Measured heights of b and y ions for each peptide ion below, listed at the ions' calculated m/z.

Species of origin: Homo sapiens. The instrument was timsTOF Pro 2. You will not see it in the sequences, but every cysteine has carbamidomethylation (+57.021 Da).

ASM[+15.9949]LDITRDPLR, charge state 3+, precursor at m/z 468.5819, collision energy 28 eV
306.112	100	b3
385.256	71	y3
435.761	70	y7²⁺
493.275	82	y8²⁺
534.223	45	b5
549.817	65	y9²⁺
623.335	52	y10²⁺
666.851	77	y11²⁺

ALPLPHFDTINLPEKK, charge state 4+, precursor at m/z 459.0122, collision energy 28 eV
275.208	96	y2
404.250	99	y3
501.303	70	y4
614.387	72	y5
629.377	60	b6
671.362	74	y11²⁺
719.888	100	y12²⁺
728.430	44	y6
841.514	55	y7
942.562	71	y8
1057.589	63	y9

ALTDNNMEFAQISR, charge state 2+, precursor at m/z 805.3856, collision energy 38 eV
262.151	79	y2
375.235	100	y3
401.203	69	b4
503.294	74	y4
574.331	85	y5
629.289	25	b6
721.399	42	y6
760.329	63	b7
850.442	76	y7
889.372	48	b8
981.482	54	y8
1036.440	29	b9
1095.525	56	y9
1324.595	6	y11

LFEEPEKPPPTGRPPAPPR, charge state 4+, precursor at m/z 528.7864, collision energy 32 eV
261.160	49	b2
272.172	75	y2
317.687	66	y6²⁺
369.224	45	y3
390.202	53	b3
440.262	50	y4
523.299	65	y10²⁺
537.314	40	y5
571.825	83	y11²⁺
620.352	100	y12²⁺
634.367	38	y6
684.399	4	y13²⁺
748.920	34	y14²⁺
788.412	28	b14²⁺
797.447	29	y15²⁺
861.968	30	y16²⁺
970.488	83	b8
1045.590	32	y10

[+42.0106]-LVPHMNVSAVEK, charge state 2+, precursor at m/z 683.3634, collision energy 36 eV
276.155	81	y2
375.224	71	y3
533.293	53	y5
632.361	58	y6
833.434	69	b7
1090.571	100	b10